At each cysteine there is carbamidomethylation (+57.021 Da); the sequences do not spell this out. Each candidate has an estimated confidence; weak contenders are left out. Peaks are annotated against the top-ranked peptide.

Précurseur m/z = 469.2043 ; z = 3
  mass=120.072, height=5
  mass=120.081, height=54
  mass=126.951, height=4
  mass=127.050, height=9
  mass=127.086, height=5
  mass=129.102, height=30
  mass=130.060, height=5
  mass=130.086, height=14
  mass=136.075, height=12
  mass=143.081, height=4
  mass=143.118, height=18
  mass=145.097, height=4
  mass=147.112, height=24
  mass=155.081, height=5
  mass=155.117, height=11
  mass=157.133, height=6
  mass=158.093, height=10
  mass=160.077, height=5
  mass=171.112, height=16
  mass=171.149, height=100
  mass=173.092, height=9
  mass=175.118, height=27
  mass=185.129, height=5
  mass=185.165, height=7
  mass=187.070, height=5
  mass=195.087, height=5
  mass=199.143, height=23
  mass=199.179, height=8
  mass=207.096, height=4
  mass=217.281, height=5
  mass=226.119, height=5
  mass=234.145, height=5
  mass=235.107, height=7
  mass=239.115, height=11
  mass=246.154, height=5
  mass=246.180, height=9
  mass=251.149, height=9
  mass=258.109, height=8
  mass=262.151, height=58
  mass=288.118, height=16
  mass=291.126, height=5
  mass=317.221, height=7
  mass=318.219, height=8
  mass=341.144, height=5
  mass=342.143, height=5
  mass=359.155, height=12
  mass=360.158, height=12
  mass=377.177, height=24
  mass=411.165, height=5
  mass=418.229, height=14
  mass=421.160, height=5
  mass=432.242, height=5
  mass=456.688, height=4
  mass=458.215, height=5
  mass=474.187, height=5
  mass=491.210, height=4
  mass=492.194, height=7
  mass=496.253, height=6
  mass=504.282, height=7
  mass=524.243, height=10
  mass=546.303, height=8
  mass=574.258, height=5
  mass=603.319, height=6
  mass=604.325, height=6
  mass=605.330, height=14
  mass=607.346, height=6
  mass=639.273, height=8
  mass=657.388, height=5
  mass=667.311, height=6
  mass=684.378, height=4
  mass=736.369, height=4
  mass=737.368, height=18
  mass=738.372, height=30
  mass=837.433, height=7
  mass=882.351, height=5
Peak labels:
| m/z | ion |
|---|---|
| 175.118 | y_1 |
| 262.151 | y_2 |
| 377.177 | y_3 |
| 639.273 | y_5 |
| 411.165 | b_4 |
| 524.243 | b_5 |
| 882.351 | b_9 |
| 158.093 | y_1-NH3 |
| 496.253 | a_5 |
| 120.081 | immonium F |
Peptide: GDTHLGGEDFDSR
How sure: 99%
PTMs: none
Molecular formula: C57H84N18O24
Bond coverage: 7 of 12
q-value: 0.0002
Species: Proteus mirabilis

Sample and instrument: Species in the dataset: Candida albicans and Proteus mirabilis HI4320. Sample conditions: strain: HI4320; medium: KBM cell culture medium; treatment: none (unconditioned medium); time: 5 h. The peptides come from proteins digested with trypsin. The spectra were recorded on Q Exactive HF.